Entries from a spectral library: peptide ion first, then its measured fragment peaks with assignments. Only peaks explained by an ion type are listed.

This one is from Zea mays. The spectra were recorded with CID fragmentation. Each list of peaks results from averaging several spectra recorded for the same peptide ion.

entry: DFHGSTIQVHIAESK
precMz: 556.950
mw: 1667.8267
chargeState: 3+
peak_mz: [400.154, 886.398, 493.230, 684.354, 563.312, 653.828, 618.303, 547.306, 685.366, 695.340, 911.482, 342.675, 561.770, 645.256, 783.429, 518.595, 718.331, 609.779, 646.249, 627.257, 758.329, 447.728, 456.248, 457.161]
height: [999, 855, 849, 849, 803, 789, 756, 670, 600, 581, 551, 545, 540, 531, 520, 490, 473, 451, 448, 429, 423, 374, 374, 346]
ann: ["b3", "b8", "b9(2+)", "y6", "y10(2+)", "b12(2+)", "b11(2+)", "y5", "y6 iso1", "y13-NH3(2+)", "y8", "y6(2+)", "b10(2+)", "b6", "y7", "y14(3+)", "b13(2+)", "b11-NH3(2+)", "b6 iso1", "b6-H2O", "b7", "y8-NH3(2+)", "y8(2+)", "b4"]
Chance of being right: 99%

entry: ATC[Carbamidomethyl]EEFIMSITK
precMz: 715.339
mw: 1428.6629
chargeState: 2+
peak_mz: [629.287, 839.458, 968.500, 579.308, 692.391, 1097.542, 448.269, 738.267, 706.324, 693.382, 1257.574, 679.810, 290.076, 419.118, 591.200, 462.158, 851.352]
height: [999, 986, 960, 765, 733, 724, 408, 391, 376, 354, 351, 345, 324, 316, 295, 231, 140]
ann: ["y10(2+)", "y7", "y8", "y5", "y6", "y9", "y4", "b6", "parent-H2O(2+)", "y6 iso1", "y10", "y11(2+)", "C[Carbamidomethyl]E internal", "C[Carbamidomethyl]EE internal", "b5", "b4", "b7"]
Chance of being right: 99%

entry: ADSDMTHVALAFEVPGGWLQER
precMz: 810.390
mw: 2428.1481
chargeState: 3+
peak_mz: [942.467, 471.736, 694.801, 630.283, 744.333, 521.271, 1041.458, 1112.490, 845.415, 556.747, 432.214, 788.401, 277.112, 1389.608, 928.371, 521.228, 1388.602, 758.270, 621.270, 545.296, 348.152]
height: [999, 404, 365, 164, 126, 118, 115, 101, 97, 88, 87, 82, 69, 67, 65, 64, 64, 59, 47, 37, 34]
ann: ["y8", "y8(2+)", "b13(2+)", "b12(2+)", "b14(2+)", "y9(2+)", "b10", "b11", "y7", "b11(2+)", "y3", "y6", "FE internal", "b13 iso1", "b9", "b10(2+)", "b13", "b7", "b12-H2O(2+)", "y4", "AFE internal"]
Chance of being right: 99%

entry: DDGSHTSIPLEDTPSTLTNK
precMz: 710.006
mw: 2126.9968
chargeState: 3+
peak_mz: [760.409, 813.326, 795.314, 658.329, 976.482, 455.205, 703.992, 1105.521, 684.789, 649.328, 380.706, 1023.458, 455.694, 861.457, 634.267, 340.180, 431.228, 700.242, 663.355, 682.227, 785.331, 576.321, 362.194, 743.372, 512.168]
height: [999, 918, 323, 294, 269, 251, 217, 179, 179, 162, 151, 144, 136, 123, 106, 98, 93, 93, 89, 84, 81, 77, 61, 51, 45]
ann: ["y7", "b8", "b8-H2O", "y12(2+)", "y9", "PLED internal", "parent-H2O(3+)", "y10", "b13(2+)", "y12-H2O(2+)", "y7(2+)", "b10", "b9(2+)", "y8", "b12(2+)", "PLE internal", "y8(2+)", "b7", "y6", "b7-H2O", "a8", "y5", "y3", "y7-NH3", "b5"]
Chance of being right: 99%

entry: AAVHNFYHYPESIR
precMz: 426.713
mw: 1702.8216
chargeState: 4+
peak_mz: [601.323, 764.382, 504.270, 640.312, 493.246, 448.193, 375.229, 486.257, 1064.509, 901.450, 803.372, 399.166, 902.441, 422.208, 498.238, 358.203, 731.834, 584.296, 252.106, 314.134, 487.249, 524.248, 746.378, 700.294, 585.291]
height: [999, 513, 260, 148, 144, 130, 129, 115, 112, 110, 105, 93, 87, 86, 73, 64, 64, 60, 58, 53, 47, 47, 37, 30, 19]
ann: ["y5", "y6", "y4", "b6", "b5", "FYH internal", "y3", "y4-H2O", "y8", "y7", "b7", "HNF internal", "y7 iso1", "parent-H2O(4+)", "VHNF internal", "y3-NH3", "y11(2+)", "y5-NH3", "HN internal", "PES internal", "y4-NH3", "y8-NH3(2+)", "y6-H2O", "b12-NH3(2+)", "y5-NH3 iso1"]
Chance of being right: 99%